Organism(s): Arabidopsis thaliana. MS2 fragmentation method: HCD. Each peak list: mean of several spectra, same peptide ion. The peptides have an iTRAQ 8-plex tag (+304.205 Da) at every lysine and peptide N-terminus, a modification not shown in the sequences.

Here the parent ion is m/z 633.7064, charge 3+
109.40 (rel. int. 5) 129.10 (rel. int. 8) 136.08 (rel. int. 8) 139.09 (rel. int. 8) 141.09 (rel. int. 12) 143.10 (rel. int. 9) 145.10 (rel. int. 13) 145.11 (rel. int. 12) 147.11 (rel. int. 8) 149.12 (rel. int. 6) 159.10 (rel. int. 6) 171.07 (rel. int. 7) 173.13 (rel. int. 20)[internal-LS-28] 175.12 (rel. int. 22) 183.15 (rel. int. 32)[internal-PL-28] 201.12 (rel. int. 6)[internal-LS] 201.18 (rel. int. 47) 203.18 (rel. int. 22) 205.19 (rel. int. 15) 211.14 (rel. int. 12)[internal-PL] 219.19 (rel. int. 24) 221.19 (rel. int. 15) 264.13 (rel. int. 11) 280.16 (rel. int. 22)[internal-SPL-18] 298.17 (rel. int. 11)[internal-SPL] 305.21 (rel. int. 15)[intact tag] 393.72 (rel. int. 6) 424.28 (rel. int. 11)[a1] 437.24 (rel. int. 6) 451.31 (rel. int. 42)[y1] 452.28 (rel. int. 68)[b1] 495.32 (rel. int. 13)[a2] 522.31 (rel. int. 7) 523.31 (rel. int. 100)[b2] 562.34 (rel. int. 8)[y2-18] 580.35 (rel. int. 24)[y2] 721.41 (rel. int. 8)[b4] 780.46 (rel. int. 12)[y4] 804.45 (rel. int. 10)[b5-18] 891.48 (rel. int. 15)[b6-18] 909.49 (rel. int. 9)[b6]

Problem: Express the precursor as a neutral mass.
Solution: First m/z − 1.00728, then × 3: 1898.097 Da.

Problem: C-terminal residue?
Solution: Lysine, K.

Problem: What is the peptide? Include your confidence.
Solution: FAPTTSPLSIEK
ID confidence: high

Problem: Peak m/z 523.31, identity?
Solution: Peak m/z 523.31 -> b2: the first 2 residues (FA), charge 1+.

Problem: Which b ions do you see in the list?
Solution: b1, b2, b4 and b6.

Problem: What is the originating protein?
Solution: Probable phospholipid hydroperoxide glutathione peroxidase 6, mitochondrial (GPX6, O48646), residues 211 to 222.